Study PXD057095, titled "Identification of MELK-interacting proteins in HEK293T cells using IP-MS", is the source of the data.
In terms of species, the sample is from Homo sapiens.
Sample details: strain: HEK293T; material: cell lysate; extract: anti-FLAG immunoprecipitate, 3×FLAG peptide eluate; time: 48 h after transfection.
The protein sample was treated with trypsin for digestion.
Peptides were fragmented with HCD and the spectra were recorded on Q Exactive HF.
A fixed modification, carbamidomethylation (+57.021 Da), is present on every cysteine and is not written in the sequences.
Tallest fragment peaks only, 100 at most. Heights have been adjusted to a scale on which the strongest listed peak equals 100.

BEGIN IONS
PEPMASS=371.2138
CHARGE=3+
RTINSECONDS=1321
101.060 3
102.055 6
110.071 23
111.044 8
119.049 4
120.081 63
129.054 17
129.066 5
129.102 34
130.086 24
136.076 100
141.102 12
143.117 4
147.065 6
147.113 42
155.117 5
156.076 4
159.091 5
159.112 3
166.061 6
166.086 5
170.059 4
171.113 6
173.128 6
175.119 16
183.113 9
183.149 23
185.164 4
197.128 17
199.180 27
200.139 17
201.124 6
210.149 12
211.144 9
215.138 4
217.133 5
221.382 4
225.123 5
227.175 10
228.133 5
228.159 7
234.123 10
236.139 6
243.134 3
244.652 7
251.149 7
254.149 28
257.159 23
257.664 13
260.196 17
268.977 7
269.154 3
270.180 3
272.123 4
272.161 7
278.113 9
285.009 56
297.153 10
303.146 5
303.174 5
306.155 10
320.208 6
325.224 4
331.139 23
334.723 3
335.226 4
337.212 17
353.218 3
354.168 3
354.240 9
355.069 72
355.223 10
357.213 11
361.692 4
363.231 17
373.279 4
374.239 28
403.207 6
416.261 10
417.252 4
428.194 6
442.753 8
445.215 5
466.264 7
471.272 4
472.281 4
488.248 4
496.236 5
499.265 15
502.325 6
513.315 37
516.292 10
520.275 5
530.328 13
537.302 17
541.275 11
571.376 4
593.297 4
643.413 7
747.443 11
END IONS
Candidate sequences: {"NIHPIYNIK": 0.99}
Monoisotopic mass: 1110.6186 Da
Mass error: +0.9 ppm
Source protein: KRR1 small subunit processome component homolog (KRR1, Q13601)
Residues: 212-220
Residues the ladder does not order: N1-I2, P4-I5
Labelled peaks: 110.071 -> Imm-H; 129.102 -> y1-H2O+; 130.086 -> y1-NH3+; 136.076 -> Imm-Y; 147.113 -> y1+; 200.139 -> a2+; 228.133 -> b2+; 260.196 -> y2+; 269.154 -> y4++; 357.213 -> y3-NH3+; 374.239 -> y3+; 442.753 -> y7++; 445.215 -> b4-NH3+; 488.248 -> internal PIYN; 520.275 -> y4-NH3+; 537.302 -> y4+; 747.443 -> y6+